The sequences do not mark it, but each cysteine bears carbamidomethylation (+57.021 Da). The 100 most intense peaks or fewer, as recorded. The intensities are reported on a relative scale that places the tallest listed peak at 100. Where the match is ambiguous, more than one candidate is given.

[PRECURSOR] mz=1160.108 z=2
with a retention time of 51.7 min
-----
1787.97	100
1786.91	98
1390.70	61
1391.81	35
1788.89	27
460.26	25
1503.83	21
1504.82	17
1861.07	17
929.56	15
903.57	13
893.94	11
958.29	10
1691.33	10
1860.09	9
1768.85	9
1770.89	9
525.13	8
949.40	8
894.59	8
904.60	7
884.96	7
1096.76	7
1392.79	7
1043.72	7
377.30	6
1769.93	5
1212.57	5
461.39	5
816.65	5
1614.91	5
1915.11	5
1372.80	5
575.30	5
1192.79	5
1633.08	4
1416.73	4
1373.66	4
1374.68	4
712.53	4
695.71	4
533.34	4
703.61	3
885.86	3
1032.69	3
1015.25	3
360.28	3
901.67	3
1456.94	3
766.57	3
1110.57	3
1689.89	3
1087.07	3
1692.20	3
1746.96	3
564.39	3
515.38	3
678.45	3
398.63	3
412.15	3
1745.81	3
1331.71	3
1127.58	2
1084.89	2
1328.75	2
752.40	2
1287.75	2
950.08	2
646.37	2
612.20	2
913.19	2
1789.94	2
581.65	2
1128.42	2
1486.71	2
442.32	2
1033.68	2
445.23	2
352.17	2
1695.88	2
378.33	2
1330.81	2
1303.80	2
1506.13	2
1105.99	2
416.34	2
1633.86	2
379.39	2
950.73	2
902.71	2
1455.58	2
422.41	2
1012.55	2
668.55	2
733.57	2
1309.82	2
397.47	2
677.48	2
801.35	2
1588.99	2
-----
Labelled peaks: 460.26: y4 | 575.30: y5 | 903.57: y8 | 1032.69: y9 | 1390.70: y12 | 1503.83: y13 | 1689.89: y15 | 1786.91: y16 | 893.94: y16++ | 1915.11: y17 | 958.29: y17++ | 533.34: b5 | 929.56: b9 | 1127.58: b11 | 1287.75: b12 | 1416.73: b13 | 1860.09: b17 | 442.32: y4-H2O | 1372.80: y12-H2O | 1614.91: y14-H2O | 1768.85: y16-H2O | 515.38: b5-H2O | 1110.57: b11-NH3 | 377.30: a4 | 901.67: a9 | 461.39: y4 iso1 | 904.60: y8 iso1 | 1033.68: y9 iso1 | 1128.42: b11 iso1 | 1391.81: y12 iso1 | 1504.82: y13 iso1 | 1787.97: y16 iso1
Best hit: YAGLKPGELPTCESLKDTIAR (prob. 99%)
PTMs: only the fixed ones; Theoretical neutral mass: 2318.1940 Da; Bonds covered: 10 of 20; Neutral mass: 2318.201 Da; Order not fixed by the main ion series: Y1-L4, G7-E8, P10-T11, S14-K16, T18-R21

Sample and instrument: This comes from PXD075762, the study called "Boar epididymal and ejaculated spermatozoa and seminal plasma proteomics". Material from Sus scrofa domesticus was analysed. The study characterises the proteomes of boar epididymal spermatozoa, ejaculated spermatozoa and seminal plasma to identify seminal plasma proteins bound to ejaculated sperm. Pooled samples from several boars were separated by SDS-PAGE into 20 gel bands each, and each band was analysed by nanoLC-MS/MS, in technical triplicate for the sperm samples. The digestion used trypsin. Fragmentation by CID; spectra measured on LTQ Orbitrap Velos. Low-resolution MS/MS; allow 0.5 m/z on fragment masses.